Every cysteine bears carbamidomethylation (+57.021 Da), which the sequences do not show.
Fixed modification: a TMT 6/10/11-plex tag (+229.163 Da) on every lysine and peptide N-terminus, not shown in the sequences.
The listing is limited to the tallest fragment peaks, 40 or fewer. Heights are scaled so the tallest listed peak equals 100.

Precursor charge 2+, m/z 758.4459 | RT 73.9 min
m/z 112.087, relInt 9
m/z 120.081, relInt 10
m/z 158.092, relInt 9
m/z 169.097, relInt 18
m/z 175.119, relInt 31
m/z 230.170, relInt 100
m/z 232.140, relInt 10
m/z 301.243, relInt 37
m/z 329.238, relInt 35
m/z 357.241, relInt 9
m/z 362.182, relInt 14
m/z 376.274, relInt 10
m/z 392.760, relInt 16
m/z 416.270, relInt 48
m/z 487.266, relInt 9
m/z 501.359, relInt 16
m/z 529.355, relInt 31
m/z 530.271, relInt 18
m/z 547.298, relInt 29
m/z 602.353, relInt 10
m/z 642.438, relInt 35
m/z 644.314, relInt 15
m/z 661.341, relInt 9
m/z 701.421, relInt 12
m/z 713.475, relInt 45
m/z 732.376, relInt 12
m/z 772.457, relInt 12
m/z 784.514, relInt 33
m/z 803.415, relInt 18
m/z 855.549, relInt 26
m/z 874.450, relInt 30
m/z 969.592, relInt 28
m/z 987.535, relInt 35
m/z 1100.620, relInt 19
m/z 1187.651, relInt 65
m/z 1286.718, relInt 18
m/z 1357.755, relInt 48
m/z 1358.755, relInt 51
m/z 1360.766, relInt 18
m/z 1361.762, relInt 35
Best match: VSILAAANPAFGR
Estimated confidence: high, 99%
Mods: only the fixed ones
Chemical formula: C66[13C]4H115N18[15N]O18
Calculated mass: 1514.8772 Da
Share of listed intensity explained: 76%
Backbone bonds with an ion: 10 of 12
Source protein: DNA replication licensing factor Mcm7 (Mcm7, Q9XYU0)
Location: 482-494
Species: Drosophila melanogaster
Observed mass: 1514.877 Da
Order not fixed by the main ion series: P9-F11
Fragment ions: immonium R-17 at 112.087, immonium F at 120.081, y1-17 at 158.092, PA internal at 169.097, y1 at 175.119, intact tag at 230.170, y2 at 232.140, a1 at 301.243, b1 at 329.238, y3-17 at 362.182, b2 at 416.270, a3 at 501.359, b3 at 529.355, y5-17 at 530.271, y5 at 547.298, b4 at 642.438, y6-17 at 644.314, y6 at 661.341, b5 at 713.475, y7 at 732.376, b6 at 784.514, y8 at 803.415, b7 at 855.549, y9 at 874.450, b8 at 969.592, y10 at 987.535, y11 at 1100.620, y12 at 1187.651

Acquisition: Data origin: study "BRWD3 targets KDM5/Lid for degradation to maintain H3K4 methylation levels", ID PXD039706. This sample is of Drosophila melanogaster origin. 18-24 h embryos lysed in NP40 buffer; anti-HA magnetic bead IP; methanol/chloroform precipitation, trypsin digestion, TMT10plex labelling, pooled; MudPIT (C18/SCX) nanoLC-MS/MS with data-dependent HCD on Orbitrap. Sample details: material: embryos; time: 18-24 h after egg laying; extract: anti-HA immunoprecipitation; mixed conditions: BRWD3-HA IP and Oregon-R control IP, 3 replicates each. The proteins underwent trypsin digestion. Instrument: Orbitrap Fusion; fragmentation: HCD.